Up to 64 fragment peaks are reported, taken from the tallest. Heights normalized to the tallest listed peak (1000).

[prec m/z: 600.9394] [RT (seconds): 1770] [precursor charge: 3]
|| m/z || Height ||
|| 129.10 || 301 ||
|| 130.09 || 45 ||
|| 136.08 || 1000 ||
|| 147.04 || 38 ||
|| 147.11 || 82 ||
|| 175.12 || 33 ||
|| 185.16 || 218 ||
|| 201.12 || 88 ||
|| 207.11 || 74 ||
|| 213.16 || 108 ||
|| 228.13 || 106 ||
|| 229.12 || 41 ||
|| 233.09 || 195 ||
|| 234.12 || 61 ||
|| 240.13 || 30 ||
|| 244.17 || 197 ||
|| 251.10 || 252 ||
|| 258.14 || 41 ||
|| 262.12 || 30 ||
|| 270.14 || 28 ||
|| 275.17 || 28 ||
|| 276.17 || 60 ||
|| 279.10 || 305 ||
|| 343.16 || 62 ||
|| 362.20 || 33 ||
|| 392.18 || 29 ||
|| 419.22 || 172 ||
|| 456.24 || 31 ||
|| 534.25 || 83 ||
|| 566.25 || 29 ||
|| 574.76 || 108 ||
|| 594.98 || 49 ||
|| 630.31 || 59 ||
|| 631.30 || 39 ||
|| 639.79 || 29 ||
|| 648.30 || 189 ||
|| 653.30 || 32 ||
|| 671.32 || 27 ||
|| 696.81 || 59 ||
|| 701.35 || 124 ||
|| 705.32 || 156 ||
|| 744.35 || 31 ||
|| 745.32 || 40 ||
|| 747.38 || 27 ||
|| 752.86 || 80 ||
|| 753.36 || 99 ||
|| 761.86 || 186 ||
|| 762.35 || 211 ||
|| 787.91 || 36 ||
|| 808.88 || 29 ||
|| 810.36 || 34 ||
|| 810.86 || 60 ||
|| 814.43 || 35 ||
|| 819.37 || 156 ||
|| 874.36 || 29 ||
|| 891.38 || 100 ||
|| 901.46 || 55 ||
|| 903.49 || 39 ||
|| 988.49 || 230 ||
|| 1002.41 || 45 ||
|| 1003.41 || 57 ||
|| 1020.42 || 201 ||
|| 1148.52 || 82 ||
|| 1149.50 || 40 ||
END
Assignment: YDLNFKEENNDGSQK
Match probability: 99%
Competing matches: none
Modifications: none
Matched intensity: 69%
Backbone bonds with an ion: 12 of 14
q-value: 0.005
Precursor neutral mass: 1799.796 Da
Termini: one end was not made by the enzyme
Labelled peaks: {"y(1)-H2O": 129.10, "y(1)-NH3": 130.09, "imm(Y)": 136.08, "y(1)": 147.11, "internal-DL-CO": 201.12, "internal-LN": 228.13, "internal-DL": 229.12, "internal-NF-CO": 234.12, "a(2)": 251.10, "y(2)-NH3": 258.14, "internal-NF": 262.12, "y(2)": 275.17, "internal-FK": 276.17, "b(2)": 279.10, "internal-DLN": 343.16, "y(3)": 362.20, "b(3)": 392.18, "y(4)": 419.22, "y(5)": 534.25, "y(10)-NH3++": 566.25, "y(10)++": 574.76, "y(11)-NH3++": 639.79, "y(6)": 648.30, "y(12)-NH3++": 696.81, "y(12)++": 705.32, "y(7)-NH3": 745.32, "y(13)-H2O++": 752.86, "y(13)-H2O++ iso1": 753.36, "y(13)++": 761.86, "y(14)-H2O++": 810.36, "y(14)-NH3++": 810.86, "y(14)++": 819.37, "y(8)": 891.38, "y(9)-H2O": 1002.41, "y(9)-H2O iso1": 1003.41, "y(9)": 1020.42, "y(10)": 1148.52}

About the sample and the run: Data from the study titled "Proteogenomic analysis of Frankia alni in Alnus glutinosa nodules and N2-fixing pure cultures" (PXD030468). Experimental condition: organism: Frankia alni; strain: ACN14a. Peptides were generated by digestion with trypsin. For these measurements the instrument was Q Exactive HF.